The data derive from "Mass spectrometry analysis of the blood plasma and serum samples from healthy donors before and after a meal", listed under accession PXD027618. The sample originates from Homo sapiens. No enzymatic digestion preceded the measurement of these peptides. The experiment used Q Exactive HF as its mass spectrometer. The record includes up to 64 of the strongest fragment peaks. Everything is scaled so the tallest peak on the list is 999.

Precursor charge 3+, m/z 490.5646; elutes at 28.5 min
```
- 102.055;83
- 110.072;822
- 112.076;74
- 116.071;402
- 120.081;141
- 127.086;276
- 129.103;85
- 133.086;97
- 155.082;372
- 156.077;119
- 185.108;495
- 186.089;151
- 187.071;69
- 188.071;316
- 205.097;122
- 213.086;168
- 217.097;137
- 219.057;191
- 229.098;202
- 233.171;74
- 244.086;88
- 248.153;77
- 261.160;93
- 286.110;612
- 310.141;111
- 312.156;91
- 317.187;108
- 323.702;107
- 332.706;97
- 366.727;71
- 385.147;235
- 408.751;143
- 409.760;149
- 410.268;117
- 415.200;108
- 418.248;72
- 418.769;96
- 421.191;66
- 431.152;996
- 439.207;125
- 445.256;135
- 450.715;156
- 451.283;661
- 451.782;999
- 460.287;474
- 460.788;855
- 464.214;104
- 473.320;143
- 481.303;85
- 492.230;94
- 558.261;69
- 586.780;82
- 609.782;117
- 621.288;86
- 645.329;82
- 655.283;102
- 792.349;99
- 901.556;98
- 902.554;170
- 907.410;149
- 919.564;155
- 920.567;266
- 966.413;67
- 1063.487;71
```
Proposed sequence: PGPPDVPDHAAYHP [secure]
Modified residues: none
Calculated mass: 1468.6735 Da
Share of listed intensity explained: 20%
Backbone bonds with an ion: 7 of 13
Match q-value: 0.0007
Species: Homo sapiens
Precursor neutral mass: 1468.672 Da
Fragment annotation:
H immonium: 110.072
y1: 116.071
a2: 127.086
b2: 155.082
y12^3: 439.207
b5: 464.214
b10^2: 492.230
y5: 558.261
y11^2: 609.782
y7-18: 792.349
y8: 907.410